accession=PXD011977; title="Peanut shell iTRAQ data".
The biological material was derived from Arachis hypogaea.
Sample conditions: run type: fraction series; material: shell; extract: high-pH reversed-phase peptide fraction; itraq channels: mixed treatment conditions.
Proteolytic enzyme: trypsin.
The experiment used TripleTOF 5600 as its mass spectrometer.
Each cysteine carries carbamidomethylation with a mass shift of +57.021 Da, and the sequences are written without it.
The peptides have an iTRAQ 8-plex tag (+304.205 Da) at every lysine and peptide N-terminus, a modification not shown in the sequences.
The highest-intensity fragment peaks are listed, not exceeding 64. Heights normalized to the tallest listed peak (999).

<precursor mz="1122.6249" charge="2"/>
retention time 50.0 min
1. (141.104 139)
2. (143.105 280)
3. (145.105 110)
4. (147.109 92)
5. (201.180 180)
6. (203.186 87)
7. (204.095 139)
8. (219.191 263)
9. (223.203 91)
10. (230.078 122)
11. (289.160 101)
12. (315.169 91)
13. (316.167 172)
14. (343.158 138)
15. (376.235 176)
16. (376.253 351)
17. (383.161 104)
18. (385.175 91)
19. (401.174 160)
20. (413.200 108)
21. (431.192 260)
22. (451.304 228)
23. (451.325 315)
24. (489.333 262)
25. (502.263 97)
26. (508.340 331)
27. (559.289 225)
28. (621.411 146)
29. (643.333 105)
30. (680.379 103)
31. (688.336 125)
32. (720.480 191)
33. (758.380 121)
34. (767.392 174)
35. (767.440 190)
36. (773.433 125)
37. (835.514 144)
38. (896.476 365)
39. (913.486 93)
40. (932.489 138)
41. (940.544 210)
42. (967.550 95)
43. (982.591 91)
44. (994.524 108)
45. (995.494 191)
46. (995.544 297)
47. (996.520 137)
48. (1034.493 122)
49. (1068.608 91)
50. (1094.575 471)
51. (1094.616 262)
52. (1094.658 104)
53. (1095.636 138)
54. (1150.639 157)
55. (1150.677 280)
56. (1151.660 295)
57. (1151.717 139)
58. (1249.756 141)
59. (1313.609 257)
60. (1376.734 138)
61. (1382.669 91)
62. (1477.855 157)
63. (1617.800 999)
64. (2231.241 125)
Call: ALYDEVVPAFDVLGK, secure
Modifications: only the fixed ones; Molecular formula: C91[13C]14H166N22[15N]2O29; Calculated monoisotopic mass: 2243.2663 Da; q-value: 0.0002; Measured neutral mass: 2243.235 Da
Identified fragments: PAF internal 316.167 | b1 376.253 | PAFD internal 431.192 | y1 451.325 | b2 489.333 | y2 508.340 | y4 720.480 | y5 835.514 | b5 896.476 | a6 967.550 | y6 982.591 | b6 995.544 | b7 1094.616 | y8 1150.677 | y9 1249.756 | y11 1477.855